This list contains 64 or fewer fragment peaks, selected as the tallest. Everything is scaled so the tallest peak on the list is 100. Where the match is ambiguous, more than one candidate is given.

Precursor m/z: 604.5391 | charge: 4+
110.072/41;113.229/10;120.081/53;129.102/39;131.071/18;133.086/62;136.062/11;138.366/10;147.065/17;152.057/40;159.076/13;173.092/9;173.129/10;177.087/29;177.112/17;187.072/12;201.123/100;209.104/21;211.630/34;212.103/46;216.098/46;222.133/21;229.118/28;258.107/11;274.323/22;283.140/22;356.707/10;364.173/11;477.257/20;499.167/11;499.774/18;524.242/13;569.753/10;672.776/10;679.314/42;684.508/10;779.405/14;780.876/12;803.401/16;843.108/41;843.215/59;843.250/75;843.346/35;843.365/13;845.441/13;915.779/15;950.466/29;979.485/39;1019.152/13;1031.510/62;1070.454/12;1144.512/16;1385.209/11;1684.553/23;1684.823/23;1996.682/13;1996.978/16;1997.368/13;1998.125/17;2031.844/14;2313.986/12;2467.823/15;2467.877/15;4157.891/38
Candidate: TNAVAHVDDM[+15.9949]PNALSALSDLHAH [fairly high, 90%]
Mods: oxidation on M10; Elemental formula: C101H159N31O36S; Theoretical neutral mass: 2414.1285 Da; Error: -0.5 ppm; Bond coverage: 6 of 22; Source protein: Hemoglobin subunit alpha (HBA1, P69905); Residues: 68-90; Precursor neutral mass: 2414.127 Da; Residues the ladder does not order: T1-N2, A3-M10, P11-L14, S15-L17, S18-D19, H21-H23
Ion assignments:
110.07,imm. H
209.10,y(2)-H2O+
216.10,b(2)+
364.17,y(3)+
477.26,y(4)+
679.31,y(6)+
950.47,y(9)+
1070.45,b(10)+

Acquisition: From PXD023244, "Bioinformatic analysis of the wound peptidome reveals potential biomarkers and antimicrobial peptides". The biological material was derived from Homo sapiens. The sample: material: wound fluid; method: Q Exactive HF-X, label free, data-dependent acquisition. Enzyme field: none; sample not digested.